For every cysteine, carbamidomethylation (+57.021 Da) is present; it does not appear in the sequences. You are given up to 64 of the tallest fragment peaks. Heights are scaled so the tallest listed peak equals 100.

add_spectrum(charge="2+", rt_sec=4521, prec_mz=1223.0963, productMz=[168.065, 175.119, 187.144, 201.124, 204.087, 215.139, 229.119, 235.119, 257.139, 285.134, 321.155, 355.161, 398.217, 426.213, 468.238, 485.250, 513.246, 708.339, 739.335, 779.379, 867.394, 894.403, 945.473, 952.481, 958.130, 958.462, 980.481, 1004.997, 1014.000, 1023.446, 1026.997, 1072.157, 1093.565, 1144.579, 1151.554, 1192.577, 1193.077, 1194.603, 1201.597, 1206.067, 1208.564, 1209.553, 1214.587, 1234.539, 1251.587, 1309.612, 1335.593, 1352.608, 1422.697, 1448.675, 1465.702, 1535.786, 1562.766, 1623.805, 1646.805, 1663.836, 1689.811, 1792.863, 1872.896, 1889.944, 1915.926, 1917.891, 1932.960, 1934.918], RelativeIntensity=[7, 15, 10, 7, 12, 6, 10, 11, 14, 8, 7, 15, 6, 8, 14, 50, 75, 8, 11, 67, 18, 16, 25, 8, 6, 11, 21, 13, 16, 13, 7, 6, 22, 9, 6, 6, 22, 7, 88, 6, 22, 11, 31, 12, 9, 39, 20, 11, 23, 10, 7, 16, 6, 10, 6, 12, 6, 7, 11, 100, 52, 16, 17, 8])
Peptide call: DLFHPEQLITGK[Carbamyl]EDAANNYAR
Est. probability: 70%
Marked peaks: y1 = 175.119, internal IT-CO = 187.144, a2 = 201.124, internal IT = 215.139, b2 = 229.119, internal HP = 235.119, internal FH-CO = 257.139, internal FH = 285.134, internal PEQ = 355.161, internal LFH = 398.217, a4 = 485.250, b4 = 513.246, y6 = 708.339, b6 = 739.335, y7 = 779.379, b7 = 867.394, y8 = 894.403, a8 = 952.481, y17-NH3 2+ = 958.462, b8 = 980.481, y9 = 1023.446, y18-NH3 2+ = 1026.997, b9 = 1093.565, b10 = 1194.603, prec-NH3 2+ = 1214.587, y11-NH3 = 1234.539, y11 = 1251.587, y12-NH3 = 1335.593, y12 = 1352.608, y13-NH3 = 1448.675, y13 = 1465.702, y15-NH3 = 1689.811, y17-NH3 = 1915.926, y17 = 1932.960

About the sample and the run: The biological material was derived from Dreissena polymorpha. The peptides come from proteins digested with trypsin. Instrument | Q Exactive.